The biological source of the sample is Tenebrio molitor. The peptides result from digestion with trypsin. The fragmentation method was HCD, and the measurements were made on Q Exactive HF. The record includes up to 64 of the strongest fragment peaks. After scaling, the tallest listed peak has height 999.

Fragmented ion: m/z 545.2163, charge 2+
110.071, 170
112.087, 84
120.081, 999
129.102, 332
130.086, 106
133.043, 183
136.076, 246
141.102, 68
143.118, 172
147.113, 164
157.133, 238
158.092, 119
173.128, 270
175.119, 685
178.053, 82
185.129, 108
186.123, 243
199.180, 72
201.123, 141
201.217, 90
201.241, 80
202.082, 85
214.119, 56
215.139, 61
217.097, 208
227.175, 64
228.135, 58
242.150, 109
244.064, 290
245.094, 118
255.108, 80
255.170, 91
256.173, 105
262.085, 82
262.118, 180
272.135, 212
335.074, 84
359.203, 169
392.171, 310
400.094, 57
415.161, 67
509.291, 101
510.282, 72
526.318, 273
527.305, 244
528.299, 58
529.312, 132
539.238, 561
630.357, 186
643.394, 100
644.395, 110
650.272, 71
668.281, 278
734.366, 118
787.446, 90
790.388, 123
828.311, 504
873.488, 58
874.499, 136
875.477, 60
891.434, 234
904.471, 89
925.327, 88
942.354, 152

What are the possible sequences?
FNC[+57.0215]EFGC[+57.0215]R, almost certain

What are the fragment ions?
y(1) 175.119
y(3) 392.171
y(4) 539.238
y(5) 668.281
y(6) 828.311
y(7) 942.354
b(2) 262.118
y(1)-NH3 158.092
y(5)-H2O 650.272
y(7)-NH3 925.327
b(2)-NH3 245.094
imm R-NH3 112.087
imm F 120.081
imm C(cam) 133.043

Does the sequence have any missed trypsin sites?
There are none.

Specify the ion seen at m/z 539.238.
The peak at m/z 539.238 is y(4): the last 4 residues (FGCR), charge 1+.

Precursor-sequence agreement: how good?
Error +1.2 ppm vs. calculated m/z 545.2157.

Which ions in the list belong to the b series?
b2.